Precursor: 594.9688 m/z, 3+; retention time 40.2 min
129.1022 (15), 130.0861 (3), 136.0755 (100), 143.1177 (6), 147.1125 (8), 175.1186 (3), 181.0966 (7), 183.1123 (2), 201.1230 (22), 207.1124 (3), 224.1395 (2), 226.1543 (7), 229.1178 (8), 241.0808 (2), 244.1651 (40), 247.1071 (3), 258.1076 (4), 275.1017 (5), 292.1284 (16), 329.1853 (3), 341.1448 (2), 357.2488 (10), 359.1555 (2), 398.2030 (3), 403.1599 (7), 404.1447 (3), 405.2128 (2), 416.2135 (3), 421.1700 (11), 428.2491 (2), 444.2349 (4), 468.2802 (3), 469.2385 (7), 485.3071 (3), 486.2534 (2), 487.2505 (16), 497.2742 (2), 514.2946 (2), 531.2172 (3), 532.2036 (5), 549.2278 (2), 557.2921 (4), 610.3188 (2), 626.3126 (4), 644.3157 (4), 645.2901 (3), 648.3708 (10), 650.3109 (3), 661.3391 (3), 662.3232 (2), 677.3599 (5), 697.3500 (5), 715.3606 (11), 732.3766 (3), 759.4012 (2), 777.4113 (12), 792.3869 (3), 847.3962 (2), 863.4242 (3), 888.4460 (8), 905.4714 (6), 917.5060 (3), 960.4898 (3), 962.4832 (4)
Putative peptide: DIKEASAYQEYQLPK
Chance of being right: 99%
PTMs: none; Formula: C80H123N19O27; Matched intensity: 73%; Bonds covered: 11 of 14; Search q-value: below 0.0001; Order taken from the database: D1-I2, K3-E4, S6-A7
Annotation: [(129.1022, "y1-H2O"), (130.0861, "y1-NH3"), (136.0755, "immonium Y"), (147.1125, "y1"), (201.1230, "a2"), (226.1543, "y2-H2O"), (229.1178, "b2"), (244.1651, "y2"), (258.1076, "internal QE"), (292.1284, "internal YQ"), (357.2488, "y3"), (359.1555, "internal EASA"), (403.1599, "internal YQE-H2O"), (405.2128, "internal YQL"), (416.2135, "internal KEAS"), (421.1700, "internal YQE"), (444.2349, "y7-H2O^2"), (468.2802, "y4-NH3"), (485.3071, "y4"), (486.2534, "b4"), (549.2278, "internal QEYQ"), (557.2921, "b5"), (626.3126, "b6-H2O"), (648.3708, "y5"), (697.3500, "b7-H2O"), (715.3606, "b7"), (759.4012, "y6-H2O"), (777.4113, "y6"), (888.4460, "y7-NH3"), (905.4714, "y7")]

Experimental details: The sample under study is from Phaeodactylum tricornutum. The study follows the in vivo localisation of fluorescently tagged iron starvation induced proteins in the diatom Phaeodactylum tricornutum under different iron sources and iron status. A global proteomic analysis compared iron-deficient cells with iron-deficient cells exposed to the siderophore-analogue gallium-desferrichrome (Ga(III)-DFCH) to identify cellular responses to siderophores. Conditions of this sample: material: cells. Digest: trypsin. Instrument | Q Exactive Plus.